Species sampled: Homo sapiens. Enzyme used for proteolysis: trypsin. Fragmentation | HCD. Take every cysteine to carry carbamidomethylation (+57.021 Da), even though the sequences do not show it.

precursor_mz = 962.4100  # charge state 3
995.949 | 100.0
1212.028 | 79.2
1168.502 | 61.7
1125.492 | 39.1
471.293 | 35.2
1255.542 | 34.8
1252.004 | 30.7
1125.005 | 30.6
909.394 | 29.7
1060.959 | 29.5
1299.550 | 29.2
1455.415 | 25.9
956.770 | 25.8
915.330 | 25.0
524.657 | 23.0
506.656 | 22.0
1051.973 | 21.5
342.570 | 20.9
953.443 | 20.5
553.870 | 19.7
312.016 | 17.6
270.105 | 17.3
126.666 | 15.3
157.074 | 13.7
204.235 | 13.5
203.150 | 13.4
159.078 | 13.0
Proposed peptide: ASESSSSEESSDDDDEEDQKKQPVQK selected as M+1, probability 90%
Mods: none; Formula: C112H178N32O57; Intensity explained: 52%; Protein's organism: Homo sapiens; Stretches of unproven order: A1-S2, E3-S4, S10-Q22, P23-K26
Peak assignments:
471.293 → y4
995.949 → y17^2+
1125.005 → y19^2+
1168.502 → y20^2+
1212.028 → y21^2+
1255.542 → y22^2+
909.394 → y24^3+
159.078 → b2
1051.973 → y18-17^2+
270.105 → b3-18